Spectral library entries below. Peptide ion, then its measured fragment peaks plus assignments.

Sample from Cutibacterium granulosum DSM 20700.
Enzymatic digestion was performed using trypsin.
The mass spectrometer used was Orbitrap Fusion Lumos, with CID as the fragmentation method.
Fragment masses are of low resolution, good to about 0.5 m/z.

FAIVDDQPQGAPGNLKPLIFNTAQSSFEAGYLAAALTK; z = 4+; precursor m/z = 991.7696
{361.19, 13} y3, {405.30, 12}, {414.24, 10}, {432.24, 44} y4, {433.37, 10} y4 iso1,
{503.35, 37} y5, {510.24, 9}, {574.33, 41} y6, {575.45, 18} y6 iso1, {608.38, 9},
{687.54, 33} y7, {688.59, 19} y7 iso1, {697.98, 10}, {731.34, 10}, {773.55, 15},
{779.18, 11} y15++, {789.42, 35} b7, {790.56, 13} b7 iso1, {833.49, 20} y8-NH3, {848.00, 10},
{850.66, 73} y8, {851.53, 18} y8 iso1, {907.65, 100} y9, {908.60, 52} y9 iso1, {909.60, 17},
{947.53, 10}, {974.52, 18}, {978.61, 52} y10, {979.75, 30} y10 iso1, {981.77, 13},
{1007.85, 9}, {1027.65, 12}, {1068.73, 13}, {1085.51, 10}, {1107.71, 33} y11,
{1108.71, 25}, {1109.63, 11}, {1119.34, 11}, {1124.88, 11}, {1125.61, 28} b11-NH3,
{1131.86, 16}, {1135.95, 13}, {1142.69, 65} b11, {1143.61, 35} b11 iso1, {1144.71, 13},
{1155.59, 9}, {1169.62, 10}, {1185.99, 13}, {1186.69, 12}, {1202.28, 12},
{1238.87, 9}, {1254.82, 12} y12, {1255.78, 12}, {1268.58, 9}, {1273.76, 18},
{1293.00, 27}, {1293.84, 24}, {1294.54, 14}, {1336.72, 10}, {1341.84, 9} y13,
{1346.73, 9} b26-H2O++, {1411.15, 11}, {1500.04, 13}, {1523.82, 10} b15
ID confidence: near certain, 99%